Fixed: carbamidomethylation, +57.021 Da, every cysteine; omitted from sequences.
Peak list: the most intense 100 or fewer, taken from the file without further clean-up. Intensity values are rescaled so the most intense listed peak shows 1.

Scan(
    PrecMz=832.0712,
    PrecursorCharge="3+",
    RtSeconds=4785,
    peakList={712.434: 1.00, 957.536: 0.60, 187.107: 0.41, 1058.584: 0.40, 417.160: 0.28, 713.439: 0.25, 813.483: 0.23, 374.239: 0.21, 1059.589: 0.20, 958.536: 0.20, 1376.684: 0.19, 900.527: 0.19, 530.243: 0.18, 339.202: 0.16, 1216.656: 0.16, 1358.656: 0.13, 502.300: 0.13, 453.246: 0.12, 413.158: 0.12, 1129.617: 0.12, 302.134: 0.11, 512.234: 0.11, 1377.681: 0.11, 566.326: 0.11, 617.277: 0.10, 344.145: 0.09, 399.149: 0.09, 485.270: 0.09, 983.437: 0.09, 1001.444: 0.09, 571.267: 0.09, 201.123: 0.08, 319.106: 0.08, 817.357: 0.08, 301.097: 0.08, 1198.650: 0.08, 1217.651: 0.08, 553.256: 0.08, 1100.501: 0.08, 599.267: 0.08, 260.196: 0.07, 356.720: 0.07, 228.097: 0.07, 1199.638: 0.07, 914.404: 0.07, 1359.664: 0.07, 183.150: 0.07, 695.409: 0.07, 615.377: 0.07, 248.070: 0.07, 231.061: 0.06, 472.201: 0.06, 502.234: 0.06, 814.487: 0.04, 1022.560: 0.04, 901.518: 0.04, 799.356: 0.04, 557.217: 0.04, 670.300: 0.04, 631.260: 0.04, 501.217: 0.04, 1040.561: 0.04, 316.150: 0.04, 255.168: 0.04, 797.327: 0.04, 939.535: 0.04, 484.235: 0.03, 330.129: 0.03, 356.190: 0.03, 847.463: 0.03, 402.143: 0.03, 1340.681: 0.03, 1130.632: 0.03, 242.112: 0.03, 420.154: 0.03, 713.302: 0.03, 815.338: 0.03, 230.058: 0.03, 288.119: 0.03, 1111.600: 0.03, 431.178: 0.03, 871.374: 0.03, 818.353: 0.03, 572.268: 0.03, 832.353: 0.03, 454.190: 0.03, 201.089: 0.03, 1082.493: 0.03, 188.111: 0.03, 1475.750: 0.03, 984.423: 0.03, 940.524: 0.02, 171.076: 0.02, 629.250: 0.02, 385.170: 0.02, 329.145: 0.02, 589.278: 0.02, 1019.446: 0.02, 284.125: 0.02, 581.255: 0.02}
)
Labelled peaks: y2 at 260.196; y3 at 374.239; y4 at 502.300; y5 at 615.377; y6 at 712.434; y6++ at 356.720; y7 at 813.483; y9 at 957.536; y10 at 1058.584; y11 at 1129.617; y12 at 1216.656; y13 at 1376.684; y14 at 1475.750; b2 at 187.107; b3 at 302.134; b4 at 417.160; b5 at 530.243; b6 at 617.277; b8 at 817.357; b10 at 1019.446; y4-NH3 at 485.270; y6-NH3 at 695.409; y10-H2O at 1040.561; y11-H2O at 1111.600; y12-H2O at 1198.650; b3-H2O at 284.125; b4-H2O at 399.149; b5-H2O at 512.234; b6-H2O at 599.267; b7-H2O at 670.300; b10-H2O at 1001.444; b11-H2O at 1100.501; a6 at 589.278; int. LS at 201.123; int. CS-H2O at 230.058; int. DD at 231.061; int. CS at 248.070; int. SAE at 288.119; int. CSA-H2O at 301.097; int. DLS at 316.150; int. CSA at 319.106; int. VDD at 330.129; int. PIQ at 339.202; int. DDL at 344.145; int. IQN at 356.190; int. CSAT at 420.154; int. DDLS at 431.178; int. PIQN at 453.246; int. PIQNI at 566.326; b2 isotope at 188.111; y6 isotope at 713.439; y7 isotope at 814.487; b8 isotope at 818.353; y9 isotope at 958.536; y10 isotope at 1059.589; y12 isotope at 1217.651; y13 isotope at 1377.681
Possible sequences:
* SVDDLSAETTVCSATGSTPIQNIK (prob. 0.99)
Chemical formula: C102H172N28O42S; Theoretical neutral mass: 2493.1905 Da; Mass error: +0.5 ppm; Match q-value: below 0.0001

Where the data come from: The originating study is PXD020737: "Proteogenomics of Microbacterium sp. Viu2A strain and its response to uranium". The sample analysed here came from Microbacterium sp. Conditions of this sample: strain: Viu2A. The proteins underwent trypsin digestion. Spectra were acquired on Q Exactive HF.